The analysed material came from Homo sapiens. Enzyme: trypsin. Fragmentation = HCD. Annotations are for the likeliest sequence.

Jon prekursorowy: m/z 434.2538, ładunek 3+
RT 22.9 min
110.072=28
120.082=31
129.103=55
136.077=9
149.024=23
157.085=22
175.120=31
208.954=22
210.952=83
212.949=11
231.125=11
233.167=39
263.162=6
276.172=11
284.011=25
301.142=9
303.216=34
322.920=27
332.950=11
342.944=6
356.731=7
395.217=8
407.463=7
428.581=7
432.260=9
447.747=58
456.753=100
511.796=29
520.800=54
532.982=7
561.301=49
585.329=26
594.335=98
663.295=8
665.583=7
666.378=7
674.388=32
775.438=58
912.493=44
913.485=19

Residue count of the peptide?
It has 10 residues.

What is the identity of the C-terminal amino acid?
Arginine [R].

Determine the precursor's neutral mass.
1299.740 Da, calculated as (m/z − 1.00728) × 3.

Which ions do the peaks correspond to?
456.753 is y7++ | 594.335 is y9++ | 775.438 is y6 | 447.747 is y7-H2O++ | 520.800 is y8++ | 561.301 is y4 | 912.493 is y7 | 233.167 is a2 | 303.216 is y2 | 674.388 is y5 | 175.120 is y1 | 120.082 is immonium F | 511.796 is y8-H2O++ | 110.072 is immonium H | 585.329 is y9-H2O++ | 276.172 is internal FK | 432.260 is y3 | 428.581 is precursor-NH3+++

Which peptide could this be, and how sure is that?
IFKHTLEEKR (high, 99%)

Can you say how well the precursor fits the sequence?
Theoretical m/z 434.2506; mass error +7.4 ppm.

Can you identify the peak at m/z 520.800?
For m/z 520.800, the assignment is y8++: the last 8 residues (KHTLEEKR), charge 2+.

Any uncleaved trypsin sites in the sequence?
Total missed: 2 (after K3 and K9).